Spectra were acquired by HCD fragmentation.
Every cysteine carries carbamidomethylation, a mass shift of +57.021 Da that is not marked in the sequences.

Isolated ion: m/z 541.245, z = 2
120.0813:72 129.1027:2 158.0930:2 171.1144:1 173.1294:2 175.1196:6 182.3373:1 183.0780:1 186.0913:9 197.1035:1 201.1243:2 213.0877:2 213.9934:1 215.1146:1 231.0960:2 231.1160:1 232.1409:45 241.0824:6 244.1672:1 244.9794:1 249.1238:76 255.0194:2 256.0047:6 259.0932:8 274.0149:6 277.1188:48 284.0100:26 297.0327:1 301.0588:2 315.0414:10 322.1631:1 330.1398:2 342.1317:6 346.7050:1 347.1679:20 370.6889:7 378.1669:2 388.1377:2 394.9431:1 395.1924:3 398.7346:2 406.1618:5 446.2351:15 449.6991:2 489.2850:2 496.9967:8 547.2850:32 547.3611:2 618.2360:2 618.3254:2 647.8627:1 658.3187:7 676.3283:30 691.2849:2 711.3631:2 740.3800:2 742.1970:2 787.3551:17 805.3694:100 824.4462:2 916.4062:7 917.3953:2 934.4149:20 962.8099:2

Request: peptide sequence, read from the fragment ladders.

Neutral precursor mass: 1080.475 Da, from m/z 541.245 at charge 2+.

Stepping through the y ions from the C-terminus, beginning from water plus a proton (19.018):
y1 175.1196: +156.1018 = R
y2 232.1409: +57.0213 = G
y3 347.1679: +115.0270 = D
y4 446.2351: +99.0672 = V
y5 547.2850: +101.0499 = T
y6 676.3283: +129.0433 = E
y7 805.3694: +129.0411 = E
y8 934.4149: +129.0455 = E
Last y ion to whole peptide (MH+): 147.07 = F

Start at 1.007 (a proton) and follow the b series from the N-terminus:
b2 277.1188: +276.1115 = a gap that could be E + F
b3 406.1618: +129.0430 = E

Peptide match FEEETVDGR; calc. mass 1080.472 Da.

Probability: 99%
Peak identities: immonium F 120.0813, y1-NH3 158.0930, int. TV-CO 173.1294, y1 175.1196, int. TV 201.1243, int. ET-H2O 213.0877, y2-NH3 215.1146, int. ET 231.0960, y2 232.1409, int. EE-H2O 241.0824, a2 249.1238, int. EE 259.0932, b2 277.1188, y3-NH3 330.1398, y3 347.1679, a3 378.1669, int. EEE 388.1377, b3 406.1618, y4 446.2351, y5 547.2850, b5-H2O 618.2360, y6-H2O 658.3187, y6 676.3283, y7-H2O 787.3551, y7 805.3694, y8-H2O 916.4062, y8-NH3 917.3953, y8 934.4149